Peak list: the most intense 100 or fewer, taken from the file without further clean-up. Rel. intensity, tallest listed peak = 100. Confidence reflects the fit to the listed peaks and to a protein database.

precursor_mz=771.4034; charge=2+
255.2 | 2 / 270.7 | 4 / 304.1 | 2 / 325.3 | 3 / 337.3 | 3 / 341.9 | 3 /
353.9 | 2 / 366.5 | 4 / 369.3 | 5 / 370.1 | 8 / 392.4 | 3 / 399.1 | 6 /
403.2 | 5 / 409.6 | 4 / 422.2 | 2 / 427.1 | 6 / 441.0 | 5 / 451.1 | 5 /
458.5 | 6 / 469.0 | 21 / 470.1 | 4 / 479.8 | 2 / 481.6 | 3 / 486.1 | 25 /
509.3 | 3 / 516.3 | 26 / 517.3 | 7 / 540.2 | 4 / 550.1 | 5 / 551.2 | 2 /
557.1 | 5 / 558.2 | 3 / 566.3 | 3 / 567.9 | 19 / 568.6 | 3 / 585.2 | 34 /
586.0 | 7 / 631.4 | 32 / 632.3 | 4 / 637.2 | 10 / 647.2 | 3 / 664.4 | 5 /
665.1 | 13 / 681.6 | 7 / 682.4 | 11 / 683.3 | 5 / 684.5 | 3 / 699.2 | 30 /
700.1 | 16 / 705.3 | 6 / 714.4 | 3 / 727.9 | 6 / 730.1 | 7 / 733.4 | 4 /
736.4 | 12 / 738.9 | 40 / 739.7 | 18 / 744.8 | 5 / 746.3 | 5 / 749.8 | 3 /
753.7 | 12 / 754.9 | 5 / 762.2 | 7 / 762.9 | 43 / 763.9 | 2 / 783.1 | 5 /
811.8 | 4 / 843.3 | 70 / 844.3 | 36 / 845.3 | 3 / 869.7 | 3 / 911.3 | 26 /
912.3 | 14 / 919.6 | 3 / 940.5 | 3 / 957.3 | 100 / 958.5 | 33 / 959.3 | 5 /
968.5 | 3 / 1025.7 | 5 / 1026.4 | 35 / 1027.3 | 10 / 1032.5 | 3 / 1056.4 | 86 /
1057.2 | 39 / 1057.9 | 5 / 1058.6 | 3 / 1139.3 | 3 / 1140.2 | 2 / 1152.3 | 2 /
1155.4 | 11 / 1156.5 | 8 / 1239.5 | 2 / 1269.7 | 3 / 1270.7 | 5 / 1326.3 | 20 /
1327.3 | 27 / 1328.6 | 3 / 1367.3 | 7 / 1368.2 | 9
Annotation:
304.1  y2
516.3  y4
631.4  y5
746.3  y6
843.3  y7
957.3  y8
1056.4  y9
1155.4  y10
486.1  b5
585.2  b6
699.2  b7
911.3  b9
1026.4  b10
1139.3  b11
370.1  b4-NH3
469.0  b5-NH3
682.4  b7-NH3
470.1  b5-NH3 iso1
517.3  y4 iso1
586.0  b6 iso1
632.3  y5 iso1
683.3  b7-NH3 iso1
700.1  b7 iso1
844.3  y7 iso1
912.3  b9 iso1
958.5  y8 iso1
1027.3  b10 iso1
1057.2  y9 iso1
1140.2  b11 iso1
1156.5  y10 iso1
Best hit: SKGNVVNPDDIVER 99%
Modified residues: none
Chemical formula: C64H108N20O24
Monoisotopic mass: 1540.7845 Da
Mass error: +5.0 ppm
Matched intensity: 61%
Taxon: Trichococcus patagoniensis

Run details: The sample was obtained from Trichococcus patagoniensis. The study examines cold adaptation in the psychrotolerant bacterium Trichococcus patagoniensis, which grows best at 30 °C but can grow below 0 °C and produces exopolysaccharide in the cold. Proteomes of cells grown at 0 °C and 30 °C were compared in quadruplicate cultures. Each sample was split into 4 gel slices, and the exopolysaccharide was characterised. The peptides come from proteins digested with trypsin. MS instrument: LTQ Orbitrap | fragmentation: CID. Fragment masses are of low resolution, good to about 0.5 m/z.